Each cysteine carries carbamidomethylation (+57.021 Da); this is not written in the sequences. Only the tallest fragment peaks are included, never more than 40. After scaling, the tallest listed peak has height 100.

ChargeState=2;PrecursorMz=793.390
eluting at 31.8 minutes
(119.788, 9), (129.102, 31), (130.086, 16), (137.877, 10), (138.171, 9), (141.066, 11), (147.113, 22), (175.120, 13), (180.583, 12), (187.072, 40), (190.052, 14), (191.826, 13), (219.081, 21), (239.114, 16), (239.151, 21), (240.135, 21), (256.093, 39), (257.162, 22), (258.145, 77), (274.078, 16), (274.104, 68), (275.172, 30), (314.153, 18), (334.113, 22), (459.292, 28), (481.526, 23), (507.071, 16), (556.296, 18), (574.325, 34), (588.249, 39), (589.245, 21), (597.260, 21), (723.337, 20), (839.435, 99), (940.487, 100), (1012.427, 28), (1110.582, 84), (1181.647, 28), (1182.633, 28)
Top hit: GESMAGLTHQDALQK
Est. probability: 99%
Alternative assignments: none in contention
Calculated mass: 1584.7566 Da | Intensity explained: 65% | Backbone bonds with an ion: 10 of 14 | Protein match: Pro-interleukin-16 (IL16, Q14005) | Stretches of unproven order: G1-E2, G6-L7, H9-Q10, A12-L13
Annotated peaks:
y1: 147.113
y2: 275.172
y4: 459.292
y5: 574.325
y7: 839.435
y8: 940.487
y10: 1110.582
y11: 1181.647
b2: 187.072
b3: 274.104
y1-H2O: 129.102
y1-NH3: 130.086
y2-H2O: 257.162
y2-NH3: 258.145
b3-H2O: 256.093
internal SM: 219.081
internal TH: 239.114

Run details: In terms of species, the sample is from Homo sapiens. MS/MS fragmentation: HCD.